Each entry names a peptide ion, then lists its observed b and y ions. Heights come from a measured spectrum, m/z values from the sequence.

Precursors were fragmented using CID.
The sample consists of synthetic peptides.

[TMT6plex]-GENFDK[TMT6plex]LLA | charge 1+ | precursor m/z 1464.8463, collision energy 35
m/z:530.277 | h:200 | ion:b3+
m/z:673.481 | h:3701 | ion:y4+
m/z:677.346 | h:300 | ion:b4+
m/z:788.508 | h:400 | ion:y5+
m/z:792.373 | h:4700 | ion:b5+
m/z:935.576 | h:300 | ion:y6+
m/z:1049.619 | h:1300 | ion:y7+
m/z:1149.630 | h:6001 | ion:b6+
m/z:1178.662 | h:300 | ion:y8+
m/z:1262.714 | h:9302 | ion:b7+
m/z:1375.799 | h:10000 | ion:b8+

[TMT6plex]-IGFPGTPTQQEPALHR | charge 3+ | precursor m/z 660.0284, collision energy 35
m/z:297.180 | h:800 | ion:y5++
m/z:312.178 | h:800 | ion:y2+
m/z:343.254 | h:400 | ion:b1+
m/z:400.276 | h:200 | ion:b2+
m/z:425.262 | h:400 | ion:y3+
m/z:425.730 | h:1100 | ion:y7++
m/z:489.759 | h:400 | ion:y8++
m/z:496.299 | h:400 | ion:y4+
m/z:540.283 | h:500 | ion:y9++
m/z:547.344 | h:3899 | ion:b3+
m/z:588.810 | h:4900 | ion:y10++
m/z:593.352 | h:7700 | ion:y5+
m/z:639.333 | h:2900 | ion:y11++
m/z:644.397 | h:800 | ion:b4+
m/z:667.844 | h:100 | ion:y12++
m/z:701.418 | h:1100 | ion:b5+
m/z:716.371 | h:600 | ion:y13++
m/z:722.394 | h:2600 | ion:y6+
m/z:789.905 | h:400 | ion:y14++
m/z:802.466 | h:10000 | ion:b6+
m/z:818.416 | h:400 | ion:y15++
m/z:850.453 | h:2400 | ion:y7+
m/z:902.483 | h:2000 | ion:b15++
m/z:978.512 | h:800 | ion:y8+
m/z:1000.567 | h:800 | ion:b8+
m/z:1079.559 | h:400 | ion:y9+
m/z:1128.625 | h:900 | ion:b9+
m/z:1176.612 | h:600 | ion:y10+
m/z:1256.684 | h:100 | ion:b10+
m/z:1385.726 | h:300 | ion:b11+

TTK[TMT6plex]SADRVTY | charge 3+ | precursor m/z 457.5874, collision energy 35
m/z:182.081 | h:2200 | ion:y1+
m/z:203.103 | h:1000 | ion:b2+
m/z:269.653 | h:200 | ion:y4++
m/z:280.684 | h:500 | ion:b3++
m/z:283.129 | h:900 | ion:y2+
m/z:324.200 | h:800 | ion:b4++
m/z:327.166 | h:200 | ion:y5++
m/z:359.718 | h:2400 | ion:b5++
m/z:362.685 | h:200 | ion:y6++
m/z:382.197 | h:500 | ion:y3+
m/z:406.201 | h:1200 | ion:y7++
m/z:417.232 | h:800 | ion:b6++
m/z:495.283 | h:600 | ion:b7++
m/z:538.298 | h:400 | ion:y4+
m/z:544.817 | h:2900 | ion:b8++
m/z:560.361 | h:700 | ion:b3+
m/z:584.830 | h:9302 | ion:y8++
m/z:595.341 | h:10000 | ion:b9++
m/z:635.354 | h:900 | ion:y9++
m/z:653.325 | h:6899 | ion:y5+
m/z:724.362 | h:1200 | ion:y6+
m/z:811.394 | h:1801 | ion:y7+

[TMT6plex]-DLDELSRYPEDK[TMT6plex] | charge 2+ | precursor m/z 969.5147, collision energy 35
m/z:345.197 | h:600 | ion:b1+
m/z:376.276 | h:4700 | ion:y1+
m/z:458.281 | h:200 | ion:b2+
m/z:491.303 | h:800 | ion:y2+
m/z:529.788 | h:200 | ion:b7++
m/z:573.308 | h:2800 | ion:b3+
m/z:611.319 | h:100 | ion:b8++
m/z:618.843 | h:600 | ion:y8++
m/z:620.345 | h:200 | ion:y3+
m/z:683.364 | h:4500 | ion:y9++
m/z:702.351 | h:800 | ion:b4+
m/z:717.398 | h:1400 | ion:y4+
m/z:724.367 | h:400 | ion:b10++
m/z:740.878 | h:400 | ion:y10++
m/z:781.880 | h:6001 | ion:b11++
m/z:797.420 | h:10000 | ion:y11++
m/z:815.435 | h:500 | ion:b5+
m/z:880.461 | h:1100 | ion:y5+
m/z:902.467 | h:400 | ion:b6+
m/z:1036.562 | h:300 | ion:y6+
m/z:1058.568 | h:800 | ion:b7+
m/z:1123.594 | h:400 | ion:y7+
m/z:1221.631 | h:700 | ion:b8+
m/z:1236.679 | h:600 | ion:y8+
m/z:1365.721 | h:1700 | ion:y9+
m/z:1447.727 | h:800 | ion:b10+
m/z:1480.748 | h:200 | ion:y10+
m/z:1562.754 | h:4700 | ion:b11+
m/z:1593.832 | h:300 | ion:y11+

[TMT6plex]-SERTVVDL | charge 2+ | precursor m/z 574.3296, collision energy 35
m/z:247.129 | h:100 | ion:y2+
m/z:352.200 | h:200 | ion:b4++
m/z:401.735 | h:300 | ion:b5++
m/z:446.245 | h:200 | ion:b2+
m/z:451.269 | h:800 | ion:b6++
m/z:508.782 | h:10000 | ion:b7++
m/z:546.313 | h:200 | ion:y5+
m/z:702.414 | h:200 | ion:y6+
m/z:901.530 | h:100 | ion:b6+

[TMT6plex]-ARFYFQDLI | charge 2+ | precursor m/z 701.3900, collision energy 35
m/z:457.308 | h:400 | ion:b2+
m/z:521.787 | h:800 | ion:b6++
m/z:551.290 | h:100 | ion:y8++
m/z:579.301 | h:10000 | ion:b7++
m/z:604.377 | h:200 | ion:b3+
m/z:635.843 | h:4600 | ion:b8++
m/z:767.440 | h:200 | ion:b4+
m/z:914.509 | h:300 | ion:b5+
m/z:1042.567 | h:200 | ion:b6+
m/z:1157.594 | h:400 | ion:b7+
m/z:1270.678 | h:200 | ion:b8+

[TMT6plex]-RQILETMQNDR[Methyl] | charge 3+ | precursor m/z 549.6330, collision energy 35
m/z:189.135 | h:1500 | ion:y1+
m/z:257.669 | h:300 | ion:b2++
m/z:273.635 | h:100 | ion:y4++
m/z:304.162 | h:200 | ion:y2+
m/z:314.211 | h:300 | ion:b3++
m/z:339.155 | h:100 | ion:y5++
m/z:370.753 | h:700 | ion:b4++
m/z:386.271 | h:300 | ion:b1+
m/z:389.679 | h:100 | ion:y6++
m/z:418.204 | h:400 | ion:y3+
m/z:435.274 | h:2700 | ion:b5++
m/z:454.201 | h:200 | ion:y7++
m/z:485.798 | h:1100 | ion:b6++
m/z:510.743 | h:300 | ion:y8++
m/z:514.330 | h:500 | ion:b2+
m/z:615.347 | h:1100 | ion:b8++
m/z:627.414 | h:300 | ion:b3+
m/z:631.314 | h:400 | ion:y10++
m/z:672.369 | h:1000 | ion:b9++
m/z:677.304 | h:800 | ion:y5+
m/z:729.882 | h:10000 | ion:b10++
m/z:740.498 | h:400 | ion:b4+
m/z:778.351 | h:1500 | ion:y6+
m/z:869.541 | h:300 | ion:b5+
m/z:907.394 | h:600 | ion:y7+
m/z:970.588 | h:200 | ion:b6+
m/z:1020.478 | h:100 | ion:y8+
m/z:1101.629 | h:100 | ion:b7+

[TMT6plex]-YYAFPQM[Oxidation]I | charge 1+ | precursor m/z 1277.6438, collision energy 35
m/z:393.234 | h:300 | ion:b1+
m/z:504.249 | h:500 | ion:y4+
m/z:556.297 | h:1500 | ion:b2+
m/z:627.334 | h:3101 | ion:b3+
m/z:651.317 | h:400 | ion:y5+
m/z:774.402 | h:10000 | ion:b4+
m/z:871.455 | h:100 | ion:b5+
m/z:885.417 | h:300 | ion:y7+
m/z:999.514 | h:1000 | ion:b6+
m/z:1146.549 | h:1300 | ion:b7+

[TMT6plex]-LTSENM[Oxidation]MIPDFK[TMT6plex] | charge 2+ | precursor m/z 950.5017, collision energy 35
m/z:376.276 | h:500 | ion:y1+
m/z:523.344 | h:8501 | ion:y2+
m/z:660.377 | h:1000 | ion:b4+
m/z:735.424 | h:10000 | ion:y4+
m/z:774.419 | h:1000 | ion:b5+
m/z:848.508 | h:1000 | ion:y5+
m/z:921.455 | h:500 | ion:b6+
m/z:979.548 | h:500 | ion:y6+
m/z:1052.495 | h:1500 | ion:b7+
m/z:1165.579 | h:5000 | ion:b8+
m/z:1377.659 | h:2500 | ion:b10+

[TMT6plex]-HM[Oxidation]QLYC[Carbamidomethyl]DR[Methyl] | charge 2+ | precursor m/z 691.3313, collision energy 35
m/z:304.162 | h:300 | ion:y2+
m/z:367.229 | h:3701 | ion:b1+
m/z:378.207 | h:700 | ion:b4++
m/z:459.739 | h:300 | ion:b5++
m/z:464.192 | h:800 | ion:y3+
m/z:514.265 | h:1100 | ion:b2+
m/z:539.754 | h:2400 | ion:b6++
m/z:597.268 | h:2500 | ion:b7++
m/z:627.255 | h:10000 | ion:y4+
m/z:642.323 | h:3601 | ion:b3+
m/z:740.340 | h:1000 | ion:y5+
m/z:755.407 | h:1500 | ion:b4+
m/z:868.398 | h:900 | ion:y6+
m/z:918.471 | h:1899 | ion:b5+
m/z:1015.434 | h:3201 | ion:y7+
m/z:1078.501 | h:600 | ion:b6+
m/z:1193.528 | h:8398 | ion:b7+

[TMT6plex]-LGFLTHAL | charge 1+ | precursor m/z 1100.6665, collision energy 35
m/z:340.198 | h:100 | ion:y3+
m/z:343.254 | h:200 | ion:b1+
m/z:400.276 | h:600 | ion:b2+
m/z:441.246 | h:100 | ion:y4+
m/z:547.344 | h:2600 | ion:b3+
m/z:554.330 | h:200 | ion:y5+
m/z:660.428 | h:3799 | ion:b4+
m/z:701.398 | h:200 | ion:y6+
m/z:758.420 | h:1100 | ion:y7+
m/z:761.476 | h:5098 | ion:b5+
m/z:898.535 | h:7500 | ion:b6+
m/z:969.572 | h:10000 | ion:b7+

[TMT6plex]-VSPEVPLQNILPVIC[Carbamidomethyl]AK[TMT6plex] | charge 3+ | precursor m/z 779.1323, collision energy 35
m/z:329.239 | h:182 | ion:b1+
m/z:360.717 | h:182 | ion:y4++
m/z:376.276 | h:2183 | ion:y1+
m/z:447.313 | h:1273 | ion:y2+
m/z:458.778 | h:2911 | ion:y6++
m/z:515.320 | h:2000 | ion:y7++
m/z:571.862 | h:182 | ion:y8++
m/z:607.344 | h:2729 | ion:y3+
m/z:628.884 | h:182 | ion:y9++
m/z:642.366 | h:182 | ion:b4+
m/z:720.428 | h:1818 | ion:y4+
m/z:741.434 | h:4001 | ion:b5+
m/z:749.455 | h:546 | ion:y11++
m/z:797.981 | h:728 | ion:y12++
m/z:819.496 | h:182 | ion:y5+
m/z:916.549 | h:10000 | ion:y6+
m/z:951.571 | h:364 | ion:b7+
m/z:960.563 | h:182 | ion:y15++
m/z:1029.633 | h:3275 | ion:y7+
m/z:1079.630 | h:364 | ion:b8+
m/z:1193.673 | h:182 | ion:b9+
m/z:1306.757 | h:728 | ion:b10+
m/z:1419.841 | h:2183 | ion:b11+

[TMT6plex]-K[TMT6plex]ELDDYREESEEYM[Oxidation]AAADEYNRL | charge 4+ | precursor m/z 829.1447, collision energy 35
m/z:358.739 | h:200 | ion:b2++
m/z:402.246 | h:200 | ion:y3+
m/z:460.263 | h:100 | ion:b7+++
m/z:472.794 | h:1400 | ion:b4++
m/z:530.308 | h:2300 | ion:b5++
m/z:546.291 | h:300 | ion:b9+++
m/z:565.309 | h:1000 | ion:y4+
m/z:585.266 | h:300 | ion:y10++
m/z:587.428 | h:200 | ion:b1+
m/z:618.316 | h:800 | ion:b11+++
m/z:661.330 | h:2400 | ion:b12+++
m/z:689.890 | h:200 | ion:b7++
m/z:694.352 | h:2400 | ion:y5+
m/z:697.969 | h:1200 | ion:y17+++
m/z:715.684 | h:3501 | ion:b13+++
m/z:716.471 | h:1400 | ion:b2+
m/z:731.319 | h:200 | ion:y12++
m/z:752.323 | h:300 | ion:y18+++
m/z:754.411 | h:300 | ion:b8++
m/z:764.696 | h:10000 | ion:b14+++
m/z:788.375 | h:5098 | ion:b15+++
m/z:790.666 | h:1801 | ion:y19+++
m/z:795.841 | h:100 | ion:y13++
m/z:809.379 | h:2700 | ion:y6+
m/z:812.054 | h:1899 | ion:b16+++
m/z:818.933 | h:200 | ion:b9++
m/z:835.733 | h:200 | ion:b17+++
m/z:862.449 | h:200 | ion:b10++
m/z:874.076 | h:2700 | ion:b18+++
m/z:880.416 | h:3401 | ion:y7+
m/z:909.717 | h:200 | ion:y22+++
m/z:917.090 | h:1000 | ion:b19+++
m/z:926.970 | h:400 | ion:b11++
m/z:944.582 | h:200 | ion:b4+
m/z:951.453 | h:2000 | ion:y8+
m/z:971.444 | h:200 | ion:b20+++
m/z:991.491 | h:1600 | ion:b12++
m/z:1009.459 | h:400 | ion:b21+++
m/z:1022.490 | h:1899 | ion:y9+
m/z:1059.609 | h:600 | ion:b5+
m/z:1061.492 | h:200 | ion:b22+++
m/z:1073.023 | h:2000 | ion:b13++
m/z:1127.981 | h:1700 | ion:y18++
m/z:1146.541 | h:600 | ion:b14++
m/z:1169.526 | h:300 | ion:y10+
m/z:1182.059 | h:600 | ion:b15++
m/z:1185.495 | h:600 | ion:y19++
m/z:1217.578 | h:200 | ion:b16++
m/z:1332.589 | h:100 | ion:y11+
m/z:1375.131 | h:200 | ion:b19++